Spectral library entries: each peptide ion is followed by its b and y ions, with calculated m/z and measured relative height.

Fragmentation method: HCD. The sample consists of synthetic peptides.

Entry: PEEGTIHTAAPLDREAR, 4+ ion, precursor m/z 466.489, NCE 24
175.119	7	y(1)
227.103	29	b(2)
246.156	9	y(2)
266.154	11	y(4)++
356.145	8	b(3)
382.682	34	b(7)++
412.886	28	y(11)+++
428.735	9	y(7)++
433.206	10	b(8)++
464.254	15	y(8)++
499.773	40	y(9)++
503.271	12	y(14)+++
514.214	7	b(5)
539.934	8	b(15)+++
546.285	69	y(15)+++
550.296	100	y(10)++
589.299	62	y(16)+++
618.826	25	y(11)++
627.298	12	b(6)

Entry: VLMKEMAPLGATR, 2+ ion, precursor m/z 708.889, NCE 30
175.119	81	y(1)
213.160	46	b(2)
537.292	36	y(10)++
601.338	26	b(5)
602.812	41	y(11)++
614.362	74	y(6)
659.354	17	y(12)++
685.399	39	y(7)
803.415	15	b(7)
816.440	65	y(8)
945.482	100	y(9)
1073.577	42	y(10)
1204.618	29	y(11)

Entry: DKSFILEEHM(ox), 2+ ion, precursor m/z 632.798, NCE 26
166.053	23	y(1)
244.129	72	b(2)
303.112	28	y(2)
331.161	33	b(3)
432.155	23	y(3)
478.230	22	b(4)
550.275	19	b(9)++
561.197	37	y(4)
575.284	41	y(9)++
591.314	33	b(5)
674.281	83	y(5)
704.398	18	b(6)
787.365	50	y(6)
833.440	13	b(7)
934.434	43	y(7)
962.483	8	b(8)
1021.466	100	y(8)
1099.542	12	b(9)

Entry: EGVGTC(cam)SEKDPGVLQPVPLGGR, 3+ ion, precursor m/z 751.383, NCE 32
175.119	2	y(1)
187.071	6	b(2)
250.153	8	y(5)++
286.140	2	b(3)
289.162	3	y(3)
299.687	1	y(6)++
343.161	1	b(4)
348.214	3	y(7)++
402.246	1	y(4)
444.209	1	b(5)
499.299	32	y(5)
595.356	1	y(12)++
598.367	4	y(6)
609.259	3	b(12)++
658.793	4	b(13)++
695.420	100	y(7)
715.335	2	b(14)++
779.364	1	b(15)++
820.314	1	b(8)
823.478	12	y(8)
904.970	1	y(17)++
936.562	8	y(9)
948.409	1	b(9)
955.494	1	y(18)++
984.004	2	y(19)++
1063.436	5	b(10)
1092.652	1	y(11)
1189.705	2	y(12)
1217.510	3	b(12)
1316.579	5	b(13)
1429.663	3	b(14)
1557.721	1	b(15)